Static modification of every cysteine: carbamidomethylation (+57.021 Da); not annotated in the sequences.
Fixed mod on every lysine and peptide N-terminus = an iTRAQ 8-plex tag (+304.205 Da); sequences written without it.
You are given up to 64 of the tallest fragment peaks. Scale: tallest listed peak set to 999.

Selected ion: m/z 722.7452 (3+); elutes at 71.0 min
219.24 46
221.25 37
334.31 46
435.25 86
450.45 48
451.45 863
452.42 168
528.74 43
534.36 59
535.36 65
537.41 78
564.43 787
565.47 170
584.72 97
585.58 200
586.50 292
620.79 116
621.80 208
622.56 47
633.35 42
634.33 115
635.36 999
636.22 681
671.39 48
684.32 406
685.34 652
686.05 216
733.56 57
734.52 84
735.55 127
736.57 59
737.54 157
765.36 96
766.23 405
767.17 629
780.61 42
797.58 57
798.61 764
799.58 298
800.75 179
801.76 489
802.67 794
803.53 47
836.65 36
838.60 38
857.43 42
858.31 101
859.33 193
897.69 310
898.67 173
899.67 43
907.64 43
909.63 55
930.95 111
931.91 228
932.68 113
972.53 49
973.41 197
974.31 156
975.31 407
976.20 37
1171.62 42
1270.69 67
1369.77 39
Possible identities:
* SYPFVNRTAVM[Dioxidation]IK (75%)
* SYPFVNRTVAM[Dioxidation]IK (10%)
Two adjacent residues could be the other way round.
Precursor neutral mass: 2165.214 Da
Ion assignments for the first candidate:
219.24 46 none
221.25 37 none
334.31 46 none
435.25 86 none
450.45 48 none
451.45 863 y1
452.42 168 y1 13C
528.74 43 none
534.36 59 none
535.36 65 none
537.41 78 b2-H2O
564.43 787 y2
565.47 170 y2 13C
584.72 97 b7^2
585.58 200 none
586.50 292 none
620.79 116 none
621.80 208 none
622.56 47 none
633.35 42 none
634.33 115 none
635.36 999 b8^2 or y8^2
636.22 681 none
671.39 48 none
684.32 406 y9^2
685.34 652 none
686.05 216 none
733.56 57 none
734.52 84 none
735.55 127 none
736.57 59 none
737.54 157 none
765.36 96 none
766.23 405 none
767.17 629 none
780.61 42 none
797.58 57 y11-H2O^2
798.61 764 none
799.58 298 none
800.75 179 none
801.76 489 b11^2
802.67 794 none
803.53 47 none
836.65 36 none
838.60 38 none
857.43 42 none
858.31 101 none
859.33 193 none
897.69 310 y5
898.67 173 none
899.67 43 none
907.64 43 none
909.63 55 none
930.95 111 none
931.91 228 none
932.68 113 none
972.53 49 none
973.41 197 none
974.31 156 none
975.31 407 none
976.20 37 none
1171.62 42 none
1270.69 67 none
1369.77 39 none

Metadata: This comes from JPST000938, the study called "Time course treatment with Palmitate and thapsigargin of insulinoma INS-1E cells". Sample from Rattus rattus. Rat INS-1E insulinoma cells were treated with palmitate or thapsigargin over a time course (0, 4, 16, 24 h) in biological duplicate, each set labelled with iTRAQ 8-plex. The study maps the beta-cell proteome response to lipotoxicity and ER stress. Conditions of this sample: material: INS-1E insulinoma cells; strain: INS-1E. Proteins were proteolysed with trypsin. MS2 spectra: CID, acquired on LTQ Orbitrap Velos. Fragments were measured at unit resolution, so match them within 0.5 m/z.